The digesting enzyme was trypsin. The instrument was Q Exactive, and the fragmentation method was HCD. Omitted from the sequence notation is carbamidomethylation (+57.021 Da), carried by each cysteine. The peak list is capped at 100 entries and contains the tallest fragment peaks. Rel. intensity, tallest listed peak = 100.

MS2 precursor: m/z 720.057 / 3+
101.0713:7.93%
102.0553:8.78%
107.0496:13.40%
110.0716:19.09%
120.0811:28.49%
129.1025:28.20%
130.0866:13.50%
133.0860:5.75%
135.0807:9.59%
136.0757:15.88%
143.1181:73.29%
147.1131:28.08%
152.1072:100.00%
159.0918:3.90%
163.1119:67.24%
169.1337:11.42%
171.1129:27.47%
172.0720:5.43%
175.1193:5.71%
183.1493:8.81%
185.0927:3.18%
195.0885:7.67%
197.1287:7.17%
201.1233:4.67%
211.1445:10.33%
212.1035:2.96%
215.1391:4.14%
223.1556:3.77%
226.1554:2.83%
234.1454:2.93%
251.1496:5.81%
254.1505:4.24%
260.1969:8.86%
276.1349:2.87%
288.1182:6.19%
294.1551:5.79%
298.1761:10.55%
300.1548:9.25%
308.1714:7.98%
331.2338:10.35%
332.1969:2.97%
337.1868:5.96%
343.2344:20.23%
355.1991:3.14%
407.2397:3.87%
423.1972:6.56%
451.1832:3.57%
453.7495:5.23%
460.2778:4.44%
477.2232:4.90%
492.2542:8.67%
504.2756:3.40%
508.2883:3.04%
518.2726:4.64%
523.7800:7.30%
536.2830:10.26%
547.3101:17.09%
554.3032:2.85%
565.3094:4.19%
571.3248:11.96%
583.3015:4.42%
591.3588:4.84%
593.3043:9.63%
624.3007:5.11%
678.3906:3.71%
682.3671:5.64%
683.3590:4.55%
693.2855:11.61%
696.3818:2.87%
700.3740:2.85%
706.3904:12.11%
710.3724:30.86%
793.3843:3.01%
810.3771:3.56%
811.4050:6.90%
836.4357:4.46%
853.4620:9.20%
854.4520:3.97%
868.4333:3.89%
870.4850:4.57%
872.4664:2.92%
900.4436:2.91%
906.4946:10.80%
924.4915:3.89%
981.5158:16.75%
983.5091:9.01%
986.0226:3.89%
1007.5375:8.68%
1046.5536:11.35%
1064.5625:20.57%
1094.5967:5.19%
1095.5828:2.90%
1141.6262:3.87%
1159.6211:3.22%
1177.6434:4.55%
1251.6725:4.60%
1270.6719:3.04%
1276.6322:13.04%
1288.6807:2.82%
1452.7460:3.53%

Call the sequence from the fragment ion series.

Taking the precursor at m/z 720.057 with its charge of 3+, we get a neutral mass of 2157.149 Da.

The y ions, taken from the C-terminus, build up from water plus a proton (19.018):
y1 147.1131: +128.0953 = K
y2 260.1969: +113.0838 = L/I
y3 331.2338: +71.0369 = A
y4 460.2778: +129.0440 = E
y5 547.3101: +87.0323 = S
y6 710.3724: +163.0623 = Y
y 906.4946: +196.1222 = a gap (could be P + V, in either order)
y 1007.5375: +101.0429 = T
y 1064.5625: +57.0250 = G
y 1177.6434: +113.0809 = L/I
From: last y ion; to: whole peptide (MH+); difference: 980.51 = an unresolved gap

b series, reading in from the N-terminus, initial value a proton (1.007):
b2 171.1129: +170.1056 = a gap (could be A + V, or G + L/I, in either order)
b3 300.1548: +129.0419 = E
b 593.3043: +293.1495 = a gap (could be H + R, in either order)
b 706.3904: +113.0861 = L/I
b 853.4620: +147.0716 = F
b 981.5158: +128.0538 = Q
b 1094.5967: +113.0809 = L/I

Combined: [170.1056]E[293.1495]LFQLGT[196.1222]YSEALK. These steps give only the mass of each gap. L = Leu or Ile.

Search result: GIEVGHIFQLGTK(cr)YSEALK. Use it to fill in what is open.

170.1056 Da is GI, whose residues add up to 170.106.
293.1495 Da is VGH, whose residues add up to 293.149.
196.1222 Da is K(cr), whose residues add up to 196.121.
Calculated mass 2157.147 Da; observed 2157.149 Da.

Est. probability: 98%
Peak annotations: {"y1": 147.1131, "y2": 260.1969, "y3": 331.2338, "y4": 460.2778, "y5": 547.3101, "y6": 710.3724, "y7": 906.4946, "y7^2": 453.7495, "y8": 1007.5375, "y8^2": 504.2756, "y9": 1064.5625, "y10": 1177.6434, "b2": 171.1129, "b3": 300.1548, "b6": 593.3043, "b7": 706.3904, "b8": 853.4620, "b9": 981.5158, "b10": 1094.5967, "y1-18": 129.1025, "y1-17": 130.0866, "y9-18": 1046.5536, "y9-18^2": 523.7800, "y10-18": 1159.6211, "y11-17": 1288.6807, "y17-17^2": 986.0226, "a2": 143.1181, "a6": 565.3094, "a7": 678.3906, "int(GH)": 195.0885, "int(HI-28)": 223.1556, "int(HI)": 251.1496, "int(FQ)": 276.1349, "int(SEA)": 288.1182, "int(VGH)": 294.1551, "int(TK(cr))": 298.1761, "int(GHI)": 308.1714, "int(GTK(cr)-18)": 337.1868, "int(GTK(cr))": 355.1991, "int(VGHI)": 407.2397, "int(EVGH)": 423.1972, "int(YSEA)": 451.1832, "immonium Q": 101.0713, "immonium E": 102.0553, "immonium H": 110.0716, "immonium F": 120.0811, "immonium Y": 136.0757}